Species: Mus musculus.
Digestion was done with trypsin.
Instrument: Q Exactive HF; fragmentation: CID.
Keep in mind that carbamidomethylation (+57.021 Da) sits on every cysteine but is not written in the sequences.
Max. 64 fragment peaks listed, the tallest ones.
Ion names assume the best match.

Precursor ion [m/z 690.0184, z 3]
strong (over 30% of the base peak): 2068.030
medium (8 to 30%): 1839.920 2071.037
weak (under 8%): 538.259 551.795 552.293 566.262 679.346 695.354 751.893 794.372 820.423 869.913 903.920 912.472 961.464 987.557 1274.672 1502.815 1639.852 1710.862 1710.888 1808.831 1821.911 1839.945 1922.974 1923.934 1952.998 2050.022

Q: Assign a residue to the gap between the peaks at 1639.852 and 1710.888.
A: Subtraction gives 71.036, which matches the residue mass of alanine (A) (71.037).

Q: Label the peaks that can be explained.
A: 987.56 -> y8; 551.80 -> y9^2; 1274.67 -> y11; 695.35 -> y12^2; 751.89 -> y13^2; 1639.85 -> y14; 820.42 -> y14^2; 1710.89 -> y15; 1839.92 -> y16; 1953.00 -> y17; 566.26 -> b5; 679.35 -> b6; 794.37 -> b7; 1808.83 -> b16; 961.46 -> b17^2; 1821.91 -> y16-H2O; 538.26 -> a5; 2068.03 -> parent; 552.29 -> y9^2+i

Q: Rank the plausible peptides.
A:
- DLEAHIDTAN[+0.9840]KNREEAIK - 90%
- DLEAHIDTANKN[+0.9840]REEAIK - 5%

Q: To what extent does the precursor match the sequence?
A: +4.9 ppm, based on a calculated m/z of 690.0150.

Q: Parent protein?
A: Myosin-9 (Myh9, Q8VDD5), residues 1621 to 1638.

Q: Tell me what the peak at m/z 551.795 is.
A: The identity of the m/z 551.795 peak is y9^2: the last 9 residues (NKNREEAIK), charge 2+.

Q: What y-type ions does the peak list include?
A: y8, y9, y11, y12, y13, y14, y15, y16 and y17.